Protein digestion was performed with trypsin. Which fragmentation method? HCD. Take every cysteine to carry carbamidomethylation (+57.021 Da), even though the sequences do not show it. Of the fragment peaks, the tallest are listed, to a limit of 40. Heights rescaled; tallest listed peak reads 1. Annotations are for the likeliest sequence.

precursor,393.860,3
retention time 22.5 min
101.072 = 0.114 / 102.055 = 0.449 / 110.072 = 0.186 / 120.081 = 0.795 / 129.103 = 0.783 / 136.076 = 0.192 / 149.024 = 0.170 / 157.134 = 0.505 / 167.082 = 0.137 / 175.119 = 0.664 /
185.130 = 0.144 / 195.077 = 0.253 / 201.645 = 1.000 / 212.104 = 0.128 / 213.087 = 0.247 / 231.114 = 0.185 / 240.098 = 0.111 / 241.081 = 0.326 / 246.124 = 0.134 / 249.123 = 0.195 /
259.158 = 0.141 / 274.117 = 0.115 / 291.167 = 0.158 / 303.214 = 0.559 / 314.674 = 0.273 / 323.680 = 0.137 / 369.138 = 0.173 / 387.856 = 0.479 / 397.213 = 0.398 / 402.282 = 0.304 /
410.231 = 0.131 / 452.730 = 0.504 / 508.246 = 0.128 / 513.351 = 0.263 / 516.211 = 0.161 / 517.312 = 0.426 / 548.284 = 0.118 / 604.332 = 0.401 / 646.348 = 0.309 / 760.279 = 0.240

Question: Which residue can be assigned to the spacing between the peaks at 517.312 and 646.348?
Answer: Difference 129.036, in line with glutamate (E) (residue mass 129.043).

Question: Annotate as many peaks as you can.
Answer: 101.072 [a1], 102.055 [immonium E], 120.081 [immonium F], 175.119 [y1], 201.645 [y3++], 240.098 [b2-H2O], 241.081 [b2-NH3], 259.158 [y4++], 303.214 [y2], 314.674 [y5-H2O++], 323.680 [y5++], 369.138 [b3-H2O], 387.856 [precursor-H2O+++], 397.213 [y6++], 402.282 [y3], 452.730 [y7-H2O++], 516.211 [b4-H2O], 517.312 [y4], 646.348 [y5], 760.279 [b6-H2O]

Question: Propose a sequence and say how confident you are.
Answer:
  QEEFEDVKR, probability 0.99

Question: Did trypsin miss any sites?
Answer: Missed cleavages: 1; C-terminal to K8.

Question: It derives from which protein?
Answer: Mitogen-activated protein kinase kinase kinase 21 (MAP3K21, Q5TCX8), residues 576 to 584.

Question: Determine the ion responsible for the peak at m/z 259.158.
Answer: The peak at m/z 259.158 is the ion y4++, which here means the last 4 residues (DVKR), charge 2+.

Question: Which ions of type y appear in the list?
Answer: y1, y2, y3, y4, y5 and y6.